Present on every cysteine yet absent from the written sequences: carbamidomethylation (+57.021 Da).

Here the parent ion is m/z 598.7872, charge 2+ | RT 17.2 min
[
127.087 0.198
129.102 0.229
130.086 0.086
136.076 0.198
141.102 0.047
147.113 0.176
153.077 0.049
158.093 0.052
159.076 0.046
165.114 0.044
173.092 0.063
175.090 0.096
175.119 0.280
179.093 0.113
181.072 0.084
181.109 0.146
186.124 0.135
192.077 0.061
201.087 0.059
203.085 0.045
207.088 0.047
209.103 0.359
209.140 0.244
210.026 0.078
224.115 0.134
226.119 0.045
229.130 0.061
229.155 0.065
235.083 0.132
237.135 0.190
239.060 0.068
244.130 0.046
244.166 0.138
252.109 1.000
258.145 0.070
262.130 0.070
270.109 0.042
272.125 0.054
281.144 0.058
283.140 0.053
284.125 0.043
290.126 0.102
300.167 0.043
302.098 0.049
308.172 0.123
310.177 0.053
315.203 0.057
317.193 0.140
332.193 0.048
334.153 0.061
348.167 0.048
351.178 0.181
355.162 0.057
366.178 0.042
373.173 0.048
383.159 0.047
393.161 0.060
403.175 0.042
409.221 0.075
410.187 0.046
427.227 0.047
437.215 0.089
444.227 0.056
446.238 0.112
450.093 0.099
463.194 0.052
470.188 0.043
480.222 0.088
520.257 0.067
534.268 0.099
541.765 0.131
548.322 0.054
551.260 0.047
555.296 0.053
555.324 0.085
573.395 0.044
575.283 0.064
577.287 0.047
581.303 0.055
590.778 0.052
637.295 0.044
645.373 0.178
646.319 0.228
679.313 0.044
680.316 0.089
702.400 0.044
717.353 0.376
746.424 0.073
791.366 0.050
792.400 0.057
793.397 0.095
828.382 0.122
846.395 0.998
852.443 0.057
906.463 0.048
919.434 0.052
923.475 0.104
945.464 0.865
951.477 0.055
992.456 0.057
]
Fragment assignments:
mz,ion
175.119,y1 +R
317.193,y3 +AA
446.238,y4 +E
575.283,y5 +E
646.319,y6 +A
717.353,y7 +A
846.395,y8 +E
945.464,y9 +V
541.765,y10^2+ +H
252.109,b2 +(+43.01)-AH
351.178,b3 +V
480.222,b4 +E
551.260,b5 +A
158.093,y1-17
229.130,y2-17
300.167,y3-17
828.382,y8-18
224.115,a2
173.092,int(EA-28)
201.087,int(EA)
209.140,int(HV-28)
237.135,int(HV)
272.125,int(EAA)
348.167,int(HVE-18)
366.178,int(HVE)
437.215,int(HVEA)
Peptide call: (+43.01)-AHVEAAEEAAR (99%)
Mods: carbamylation on the N-terminus | Formula: C48H77N17O19 | Theoretical neutral mass: 1195.5582 Da | Mass error: +1.4 ppm | Intensity explained: 49% | Backbone bonds with an ion: 9 of 10 | Taxon: Homo sapiens | Order not fixed by the main ion series: none

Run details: Source organism: Homo sapiens. The sample: clinical group: histologically normal; time: adult; material: monocytes; extract: basic reversed-phase peptide fractionation; method: basic reversed-phase fractionation, LTQ Orbitrap Elite; fraction: 05. Proteins were subjected to digestion with trypsin. The peptide ions were fragmented by HCD.